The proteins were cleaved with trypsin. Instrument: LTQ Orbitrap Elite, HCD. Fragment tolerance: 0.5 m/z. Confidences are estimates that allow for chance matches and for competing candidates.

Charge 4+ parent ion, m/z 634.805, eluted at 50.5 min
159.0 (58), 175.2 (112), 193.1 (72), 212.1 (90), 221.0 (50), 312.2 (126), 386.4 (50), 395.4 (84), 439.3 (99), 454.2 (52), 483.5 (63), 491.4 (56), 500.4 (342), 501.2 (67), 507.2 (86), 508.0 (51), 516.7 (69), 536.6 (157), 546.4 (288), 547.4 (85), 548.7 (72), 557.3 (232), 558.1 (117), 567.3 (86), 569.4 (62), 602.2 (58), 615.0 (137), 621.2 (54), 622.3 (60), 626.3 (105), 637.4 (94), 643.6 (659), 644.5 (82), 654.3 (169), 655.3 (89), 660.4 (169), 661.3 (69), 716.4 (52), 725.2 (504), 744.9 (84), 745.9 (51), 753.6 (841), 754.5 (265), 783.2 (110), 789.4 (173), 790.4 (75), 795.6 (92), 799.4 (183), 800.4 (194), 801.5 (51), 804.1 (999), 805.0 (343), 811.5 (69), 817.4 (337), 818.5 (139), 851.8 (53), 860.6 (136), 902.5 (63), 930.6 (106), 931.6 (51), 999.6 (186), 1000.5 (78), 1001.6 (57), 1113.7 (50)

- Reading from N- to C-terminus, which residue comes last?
  Arginine (R).

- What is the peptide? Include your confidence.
  NPNIQSYITGYGDNPLENPHHR
Assignment confidence: 0.98
Alternatives: none

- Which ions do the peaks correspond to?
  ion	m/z
y1	175.2
b2	212.1
y2	312.2
y6++	395.4
b4	439.3
y8++	500.4
y14+++	536.6
y4	546.4
y4 M+1	547.4
y9++	557.3
b5	567.3
y10++	615.0
b11++	626.3
b6-NH3	637.4
y11++	643.6
b6	654.3
b6 M+1	655.3
y5	660.4
y5 M+1	661.3
y12++	725.2
y13++	753.6
y6	789.4
y6 M+1	790.4
b7-H2O	799.4
b7-NH3	800.4
b7-NH3 M+1	801.5
y14++	804.1
b7	817.4
b7 M+1	818.5
y15++	860.6
y7	902.5
b8	930.6
b8 M+1	931.6
y8	999.6
y8 M+1	1000.5
y9	1113.7

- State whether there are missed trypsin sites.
  No site was missed.

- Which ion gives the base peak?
  That's y14++ at m/z 804.1, in other words the last 14 residues (TGYGDNPLENPHHR), charge 2+.